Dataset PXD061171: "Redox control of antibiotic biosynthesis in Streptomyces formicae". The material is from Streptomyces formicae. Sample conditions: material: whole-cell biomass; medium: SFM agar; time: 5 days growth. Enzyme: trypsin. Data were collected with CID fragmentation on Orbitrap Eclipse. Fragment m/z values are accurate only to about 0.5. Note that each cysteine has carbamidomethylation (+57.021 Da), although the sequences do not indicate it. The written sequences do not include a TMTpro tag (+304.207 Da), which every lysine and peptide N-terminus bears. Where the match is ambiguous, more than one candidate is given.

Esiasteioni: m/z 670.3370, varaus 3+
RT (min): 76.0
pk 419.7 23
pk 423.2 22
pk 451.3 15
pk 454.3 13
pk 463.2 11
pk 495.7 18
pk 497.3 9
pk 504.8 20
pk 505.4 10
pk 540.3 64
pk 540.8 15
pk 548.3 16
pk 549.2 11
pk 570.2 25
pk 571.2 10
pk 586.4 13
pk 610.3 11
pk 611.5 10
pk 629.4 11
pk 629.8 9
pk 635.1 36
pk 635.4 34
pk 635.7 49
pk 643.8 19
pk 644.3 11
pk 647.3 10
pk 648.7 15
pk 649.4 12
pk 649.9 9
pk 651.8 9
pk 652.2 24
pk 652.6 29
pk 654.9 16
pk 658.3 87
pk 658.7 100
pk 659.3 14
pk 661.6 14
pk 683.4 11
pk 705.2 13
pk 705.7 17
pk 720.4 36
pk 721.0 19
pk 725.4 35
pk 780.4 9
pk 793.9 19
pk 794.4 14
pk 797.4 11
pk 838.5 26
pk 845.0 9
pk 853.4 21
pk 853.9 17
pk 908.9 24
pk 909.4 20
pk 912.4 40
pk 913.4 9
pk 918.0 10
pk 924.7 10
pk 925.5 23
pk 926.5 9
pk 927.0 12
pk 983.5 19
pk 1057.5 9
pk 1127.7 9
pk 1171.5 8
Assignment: YADALSTADNIM[+15.9949]TFR, very likely, 90%
PTMs: oxidation on M12
Error: -0.2 ppm
Cleavages seen: 10 of 14
Observed mass: 2007.989 Da
Order taken from the database: Y1-A4, T13-F14
Peak assignments: 423.2: y3, 540.3: b8-H2O²⁺, 570.2: y4, 571.2: y4 isotope, 586.4: y10²⁺, 683.4: y5, 720.4: b11²⁺, 725.4: b4, 780.4: y6-NH3, 793.9: b12²⁺, 797.4: y6, 838.5: b5, 912.4: y7, 913.4: y7 isotope, 918.0: b14²⁺, 925.5: b6, 926.5: b6 isotope, 983.5: y8, 1171.5: y10